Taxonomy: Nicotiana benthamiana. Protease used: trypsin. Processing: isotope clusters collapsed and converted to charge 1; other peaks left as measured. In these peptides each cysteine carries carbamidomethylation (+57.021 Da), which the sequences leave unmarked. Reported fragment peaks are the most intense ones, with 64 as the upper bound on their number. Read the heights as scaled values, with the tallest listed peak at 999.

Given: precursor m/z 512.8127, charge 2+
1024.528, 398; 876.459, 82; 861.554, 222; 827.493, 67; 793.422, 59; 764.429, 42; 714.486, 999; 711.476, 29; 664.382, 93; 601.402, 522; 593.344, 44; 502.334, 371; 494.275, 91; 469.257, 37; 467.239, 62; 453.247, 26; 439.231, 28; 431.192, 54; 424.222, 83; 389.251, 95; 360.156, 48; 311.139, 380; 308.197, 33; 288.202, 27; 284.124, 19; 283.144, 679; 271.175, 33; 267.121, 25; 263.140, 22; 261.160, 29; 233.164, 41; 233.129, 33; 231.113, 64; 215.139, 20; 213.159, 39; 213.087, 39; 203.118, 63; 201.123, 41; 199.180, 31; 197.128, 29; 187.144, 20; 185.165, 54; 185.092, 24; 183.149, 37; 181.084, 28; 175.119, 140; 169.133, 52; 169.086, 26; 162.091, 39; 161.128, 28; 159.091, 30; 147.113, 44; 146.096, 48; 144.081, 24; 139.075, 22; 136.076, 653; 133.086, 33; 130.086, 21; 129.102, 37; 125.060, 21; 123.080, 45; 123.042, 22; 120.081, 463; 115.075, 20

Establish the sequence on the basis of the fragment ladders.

Neutral precursor mass: 1023.611 Da, from m/z 512.8127 at charge 2+.

y series | from C-terminus | start H2O + H+ (19.018):
y1 175.119: +156.101 = R
y2 288.202: +113.083 = L/I
y3 389.251: +101.049 = T
y4 502.334: +113.083 = L/I
y5 601.402: +99.068 = V
y6 714.486: +113.084 = L/I
y7 861.554: +147.068 = F
MH+ minus the last y ion: 163.06 = Y

From the N-terminus, the b series, with one proton (1.007) as its origin:
b2 311.139: +310.132 = a gap (could be F + Y, in either order)
b3 424.222: +113.083 = L/I

So the match is YFLVLTLR, and its mass works out to 1023.612 Da. Note that the steps do not separate L from I.

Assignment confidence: 0.99
Interpreted peaks:
- 120.081: imm(F)
- 136.076: imm(Y)
- 175.119: y1
- 185.165: int LV-CO
- 187.144: int LT-CO
- 197.128: int LT-H2O
- 213.159: int LV
- 215.139: int LT
- 233.164: int FL-CO
- 261.160: int FL
- 271.175: y2-NH3
- 283.144: a2
- 288.202: y2
- 311.139: b2
- 389.251: y3
- 424.222: b3
- 502.334: y4
- 601.402: y5
- 714.486: y6
- 861.554: y7